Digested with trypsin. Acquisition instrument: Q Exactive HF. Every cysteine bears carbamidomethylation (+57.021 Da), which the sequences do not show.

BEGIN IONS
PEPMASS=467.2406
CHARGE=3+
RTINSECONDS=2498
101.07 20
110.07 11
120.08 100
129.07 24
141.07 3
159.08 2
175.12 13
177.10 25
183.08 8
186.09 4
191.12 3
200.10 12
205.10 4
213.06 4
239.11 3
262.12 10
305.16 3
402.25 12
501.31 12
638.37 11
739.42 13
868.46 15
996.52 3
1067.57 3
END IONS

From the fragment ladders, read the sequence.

Neutral precursor mass: 1398.700 Da, from m/z 467.2406 at charge 3+.

y series, read from the C-terminus, starting from water plus a proton (19.018):
y1 175.12: +156.10 = R
y3 402.25: +227.13 = a gap that could be A + R, or L/I + N, or Q + V
y4 501.31: +99.06 = V
y5 638.37: +137.06 = H
y6 739.42: +101.05 = T
y7 868.46: +129.04 = E
y8 996.52: +128.06 = Q
y9 1067.57: +71.05 = A
From the end of the y ladder to the whole peptide (MH+): 332.14 = a stretch that the mass alone does not identify

Series: b; read from: N-terminus; start: a proton (1.007):
b(n) 129.07: +128.06 = a gap that could be Q, or A + G
b(n) 186.09: +57.02 = G

From b 186.09, y 1067.57 and the neutral mass: 147.05 = F

Combined: [128.06 Da]GFAQETHV[227.13 Da]R. These steps give only the mass of each gap.

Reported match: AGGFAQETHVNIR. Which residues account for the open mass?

128.06 = AG (calculated 128.059)
227.13 = NI (calculated 227.127)
The whole peptide comes to 1398.700 Da, against 1398.700 measured.

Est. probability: 0.99
Explained peaks:
- 101.07: a2+
- 110.07: immonium H
- 120.08: immonium F
- 129.07: b2+
- 175.12: y1+
- 177.10: int(GF-CO)
- 186.09: b3+
- 200.10: int(AQ)
- 205.10: int(GF)
- 239.11: int(TH)
- 262.12: int(GGF)
- 402.25: y3+
- 501.31: y4+
- 638.37: y5+
- 739.42: y6+
- 868.46: y7+
- 996.52: y8+
- 1067.57: y9+